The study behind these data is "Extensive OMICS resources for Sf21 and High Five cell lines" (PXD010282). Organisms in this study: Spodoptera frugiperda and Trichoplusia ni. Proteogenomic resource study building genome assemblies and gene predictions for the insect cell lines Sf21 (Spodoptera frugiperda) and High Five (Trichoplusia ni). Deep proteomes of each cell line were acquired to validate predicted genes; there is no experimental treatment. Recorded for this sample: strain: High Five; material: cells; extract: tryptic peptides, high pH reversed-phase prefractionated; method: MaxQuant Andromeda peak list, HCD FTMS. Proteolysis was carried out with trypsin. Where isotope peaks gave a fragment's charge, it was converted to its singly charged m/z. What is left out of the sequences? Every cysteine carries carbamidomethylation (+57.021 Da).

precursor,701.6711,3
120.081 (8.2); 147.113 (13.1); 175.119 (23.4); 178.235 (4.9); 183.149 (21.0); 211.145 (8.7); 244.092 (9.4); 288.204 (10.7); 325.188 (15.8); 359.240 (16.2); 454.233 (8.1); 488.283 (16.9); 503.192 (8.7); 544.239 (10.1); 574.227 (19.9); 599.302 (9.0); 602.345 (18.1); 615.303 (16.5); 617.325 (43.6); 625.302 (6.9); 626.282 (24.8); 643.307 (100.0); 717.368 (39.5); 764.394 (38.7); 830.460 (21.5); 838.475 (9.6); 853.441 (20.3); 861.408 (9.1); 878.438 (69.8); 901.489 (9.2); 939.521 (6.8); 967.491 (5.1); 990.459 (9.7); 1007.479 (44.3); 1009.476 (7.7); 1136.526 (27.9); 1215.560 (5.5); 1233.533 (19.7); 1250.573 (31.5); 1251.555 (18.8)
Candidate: KDENGVPINEENFEEAIR, probability 99%
Modified residues: none | Elemental formula: C89H139N25O34 | Monoisotopic mass: 2101.9916 Da | Precursor mass error: -0.1 ppm | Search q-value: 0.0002 | Protein: NEDD8-activating enzyme E1 regulatory subunit (LOC113495846, A0A7E5VQM0) | Protein positions: 257-274 | Species: Trichoplusia ni | Neutral mass: 2101.991 Da | Residues the ladder does not order: K1-G5, P7-I8
Ion assignments: 175.119 -> y1, 288.204 -> y2, 359.240 -> y3, 488.283 -> y4, 617.325 -> y5, 764.394 -> y6, 878.438 -> y7, 1007.479 -> y8, 1136.526 -> y9, 1250.573 -> y10, 544.239 -> b5, 643.307 -> b6, 853.441 -> b8, 967.491 -> b9, 861.408 -> y7-NH3, 990.459 -> y8-NH3, 1233.533 -> y10-NH3, 626.282 -> b6-NH3, 183.149 -> PI-CO internal, 211.145 -> PI internal, 244.092 -> EN internal, 325.188 -> PIN internal, 454.233 -> PINE internal, 120.081 -> immonium F